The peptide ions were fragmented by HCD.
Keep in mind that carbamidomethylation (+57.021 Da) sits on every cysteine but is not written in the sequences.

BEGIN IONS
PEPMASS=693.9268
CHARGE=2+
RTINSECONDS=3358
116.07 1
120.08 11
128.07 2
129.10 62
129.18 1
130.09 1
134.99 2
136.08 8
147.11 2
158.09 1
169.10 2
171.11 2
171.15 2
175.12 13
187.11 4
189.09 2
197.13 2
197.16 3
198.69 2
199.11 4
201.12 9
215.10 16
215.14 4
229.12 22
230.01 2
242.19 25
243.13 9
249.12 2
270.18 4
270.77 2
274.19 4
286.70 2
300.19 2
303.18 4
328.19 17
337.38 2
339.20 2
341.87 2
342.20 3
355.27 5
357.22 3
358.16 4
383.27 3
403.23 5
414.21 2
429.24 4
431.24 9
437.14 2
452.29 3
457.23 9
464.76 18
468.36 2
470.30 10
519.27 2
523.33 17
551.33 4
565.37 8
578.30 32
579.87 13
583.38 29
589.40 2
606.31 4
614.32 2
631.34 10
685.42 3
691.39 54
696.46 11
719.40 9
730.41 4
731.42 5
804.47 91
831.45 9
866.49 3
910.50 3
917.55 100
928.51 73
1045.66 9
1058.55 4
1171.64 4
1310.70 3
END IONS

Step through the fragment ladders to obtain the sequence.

Precursor m/z 693.9268, charge 2+, neutral mass 1385.839 Da.

With water plus a proton (19.018) as the starting point, the y ladder from the C-terminus reads:
y1 175.12: +156.10 = R
y2 303.18: +128.06 = Q
y3 431.24: +128.06 = Q
y4 578.30: +147.06 = F
y5 691.39: +113.09 = L/I
y6 804.47: +113.08 = L/I
y7 917.55: +113.08 = L/I
y8 1045.66: +128.11 = K
Whole peptide (MH+) minus the last y ion: 341.19 = a gap of unknown composition

The b series goes from the N-terminus, and its starting value is a proton (1.007):
b2 229.12: +228.11 = possibly D + L/I, or E + V, or M + P
b3 342.20: +113.08 = L/I
b4 470.30: +128.10 = K
b5 583.38: +113.08 = L/I
b6 696.46: +113.08 = L/I

Combined: [228.11]LKLLLFQQR. These steps give only the mass of each gap. Each L may be isoleucine.

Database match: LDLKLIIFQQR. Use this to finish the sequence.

The gap of 228.11 is LD, calculated 228.111.
Its calculated mass is 1385.839 Da, and the precursor gives 1385.839.

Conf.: near certain
What each peak is: 175.12 -> y1, 303.18 -> y2, 431.24 -> y3, 578.30 -> y4, 691.39 -> y5, 804.47 -> y6, 917.55 -> y7, 1045.66 -> y8, 523.33 -> y8++, 579.87 -> y9++, 229.12 -> b2, 342.20 -> b3, 470.30 -> b4, 583.38 -> b5, 696.46 -> b6, 158.09 -> y1-NH3, 414.21 -> y3-NH3, 452.29 -> b4-H2O, 565.37 -> b5-H2O, 201.12 -> a2, 685.42 -> p-NH3++, 242.19 -> int. LK, 355.27 -> int. LKL, 468.36 -> int. LKLI, 120.08 -> imm F